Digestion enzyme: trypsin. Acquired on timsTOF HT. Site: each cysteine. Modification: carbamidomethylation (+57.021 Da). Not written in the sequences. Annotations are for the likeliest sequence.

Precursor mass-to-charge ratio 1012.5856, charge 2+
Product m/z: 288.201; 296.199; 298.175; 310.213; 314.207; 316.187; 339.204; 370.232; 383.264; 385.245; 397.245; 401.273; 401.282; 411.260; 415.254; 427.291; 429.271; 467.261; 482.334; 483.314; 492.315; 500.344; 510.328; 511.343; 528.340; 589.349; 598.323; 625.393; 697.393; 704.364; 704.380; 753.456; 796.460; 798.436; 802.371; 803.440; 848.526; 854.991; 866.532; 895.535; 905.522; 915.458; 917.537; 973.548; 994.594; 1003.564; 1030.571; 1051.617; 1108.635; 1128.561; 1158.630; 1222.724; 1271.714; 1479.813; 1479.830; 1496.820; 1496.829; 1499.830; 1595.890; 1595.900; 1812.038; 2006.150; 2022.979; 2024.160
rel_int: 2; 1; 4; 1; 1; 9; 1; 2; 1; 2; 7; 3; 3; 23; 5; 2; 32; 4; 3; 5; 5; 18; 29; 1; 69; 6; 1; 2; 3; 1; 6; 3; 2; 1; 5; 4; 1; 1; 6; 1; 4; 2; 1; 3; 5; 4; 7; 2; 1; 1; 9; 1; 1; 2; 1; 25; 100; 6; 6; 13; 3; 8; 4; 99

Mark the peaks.
y2 288.201
y3 401.282
y5 589.349
y6 704.380
y7 803.440
y9 973.548
y10 1030.571
y11 1158.630
y12 1271.714
y14 1496.829
y15 1595.890
y16^2 854.991
y17^2 905.522
b3 316.187
b4 429.271
b5 528.340
b6 625.393
b7 753.456
b8 866.532
b9 994.594
b10 1051.617
b11 1108.635
y14-NH3 1479.813
b3-H2O 298.175
b4-H2O 411.260
b5-H2O 510.328
b8-H2O 848.526
a4 401.273
a5 500.344
precursor-H2O^2 1003.564
precursor 2024.160
int. TLV-H2O 296.199
int. LVP 310.213
int. TLV 314.207
int. PQL 339.204
int. LTLV 427.291
int. PQLQ 467.261

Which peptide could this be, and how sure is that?
TLTLVPQLQGGLVDGMILR
Est. probability: 0.99
Close rivals: none found

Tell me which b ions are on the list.
b3, b4, b5, b6, b7, b8, b9, b10 and b11.

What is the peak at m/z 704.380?
The peak at m/z 704.380 is y6: the last 6 residues (DGMILR), charge 1+.

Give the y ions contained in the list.
y2, y3, y5, y6, y7, y9, y10, y11, y12, y14, y15, y16 and y17.